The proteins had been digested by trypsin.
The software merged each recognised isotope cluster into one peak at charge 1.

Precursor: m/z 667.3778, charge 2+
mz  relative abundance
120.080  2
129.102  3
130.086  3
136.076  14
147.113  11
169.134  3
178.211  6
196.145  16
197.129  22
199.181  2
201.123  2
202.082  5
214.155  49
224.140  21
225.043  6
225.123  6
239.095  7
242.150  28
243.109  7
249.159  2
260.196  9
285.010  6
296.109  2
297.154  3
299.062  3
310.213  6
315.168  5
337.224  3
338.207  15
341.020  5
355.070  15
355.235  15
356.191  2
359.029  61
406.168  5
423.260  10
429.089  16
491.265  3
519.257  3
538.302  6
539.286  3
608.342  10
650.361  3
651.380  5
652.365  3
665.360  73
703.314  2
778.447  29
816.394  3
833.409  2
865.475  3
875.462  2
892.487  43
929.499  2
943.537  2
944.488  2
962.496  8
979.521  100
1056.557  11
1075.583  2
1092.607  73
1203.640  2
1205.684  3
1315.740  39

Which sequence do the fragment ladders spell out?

The precursor has m/z 667.3778 and charge 2+, which gives a neutral mass of 1332.741 Da.

With water plus a proton (19.018) as the starting point, the y ladder from the C-terminus reads:
y1 147.113: +128.095 = K
y2 260.196: +113.083 = L/I
y3 423.260: +163.064 = Y
y5 608.342: +185.082 = a gap that could be A + N, or G + Q
y6 665.360: +57.018 = G
y7 778.447: +113.087 = L/I
y8 892.487: +114.040 = N
y9 979.521: +87.034 = S
y10 1092.607: +113.086 = L/I
y11 1205.684: +113.077 = L/I
Step from the last y ion to MH+: 128.06 = Q

b-ion series, N-terminus onward, starting at 1.007 (a proton):
b2 242.150: +241.143 = a gap that could be L/I + Q
b3 355.235: +113.085 = L/I

Result: QLLSNLG<gap 185.082>YLK, incomplete where a mass is shown. I and L are not distinguished.

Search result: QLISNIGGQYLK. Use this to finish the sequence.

185.082 Da is GQ, whose residues add up to 185.080.
Its calculated mass is 1332.740 Da, and the precursor gives 1332.741.

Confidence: 99%
Peak annotations: 147.113 y(1) | 260.196 y(2) | 423.260 y(3) | 608.342 y(5) | 665.360 y(6) | 778.447 y(7) | 892.487 y(8) | 979.521 y(9) | 1092.607 y(10) | 1205.684 y(11) | 242.150 b(2) | 355.235 b(3) | 129.102 y(1)-18 | 130.086 y(1)-17 | 875.462 y(8)-17 | 962.496 y(9)-17 | 1075.583 y(10)-17 | 224.140 b(2)-18 | 225.123 b(2)-17 | 337.224 b(3)-18 | 338.207 b(3)-17 | 538.302 b(5)-18 | 539.286 b(5)-17 | 651.380 b(6)-18 | 652.365 b(6)-17 | 1056.557 b(10)-18 | 214.155 a(2) | 201.123 internal IS | 202.082 internal SN | 243.109 internal GGQ | 297.154 internal ISN-18 | 315.168 internal ISN | 356.191 internal IGGQ | 136.076 imm(Y)